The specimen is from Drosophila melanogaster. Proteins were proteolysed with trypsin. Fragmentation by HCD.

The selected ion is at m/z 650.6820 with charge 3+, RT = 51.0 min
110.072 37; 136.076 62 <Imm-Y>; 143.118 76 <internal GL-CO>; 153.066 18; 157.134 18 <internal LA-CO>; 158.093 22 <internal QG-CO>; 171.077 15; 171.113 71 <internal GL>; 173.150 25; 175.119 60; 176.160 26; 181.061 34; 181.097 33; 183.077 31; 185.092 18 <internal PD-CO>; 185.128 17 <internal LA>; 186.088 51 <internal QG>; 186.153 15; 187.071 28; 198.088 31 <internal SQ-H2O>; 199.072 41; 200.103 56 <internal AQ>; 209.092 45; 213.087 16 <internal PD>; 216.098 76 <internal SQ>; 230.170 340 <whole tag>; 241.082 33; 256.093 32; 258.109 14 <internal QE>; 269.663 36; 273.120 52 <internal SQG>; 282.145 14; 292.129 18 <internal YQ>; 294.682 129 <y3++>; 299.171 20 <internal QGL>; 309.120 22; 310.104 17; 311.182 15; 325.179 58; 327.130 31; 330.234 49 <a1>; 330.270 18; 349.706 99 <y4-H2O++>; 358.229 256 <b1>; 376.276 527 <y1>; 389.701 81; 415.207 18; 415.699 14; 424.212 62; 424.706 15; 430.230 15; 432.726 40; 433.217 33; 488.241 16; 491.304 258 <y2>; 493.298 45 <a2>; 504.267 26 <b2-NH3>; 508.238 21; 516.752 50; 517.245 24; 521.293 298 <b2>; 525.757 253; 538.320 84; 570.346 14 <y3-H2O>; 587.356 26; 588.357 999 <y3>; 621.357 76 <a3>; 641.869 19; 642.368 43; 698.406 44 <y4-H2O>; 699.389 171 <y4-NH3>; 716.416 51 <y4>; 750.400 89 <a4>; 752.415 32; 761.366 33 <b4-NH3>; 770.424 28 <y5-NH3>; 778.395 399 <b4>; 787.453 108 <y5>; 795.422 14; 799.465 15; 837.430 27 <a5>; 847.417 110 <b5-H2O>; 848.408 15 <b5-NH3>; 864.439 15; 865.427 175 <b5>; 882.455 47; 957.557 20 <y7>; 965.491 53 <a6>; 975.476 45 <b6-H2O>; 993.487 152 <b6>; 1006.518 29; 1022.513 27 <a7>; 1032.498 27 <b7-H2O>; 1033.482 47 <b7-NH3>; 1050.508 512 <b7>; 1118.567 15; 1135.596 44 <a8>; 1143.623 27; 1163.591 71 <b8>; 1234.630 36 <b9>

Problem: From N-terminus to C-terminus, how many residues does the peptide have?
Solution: 13 residues.

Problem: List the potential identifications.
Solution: [TMT6plex]-QYQESQGLAQPDK[TMT6plex] - 0.99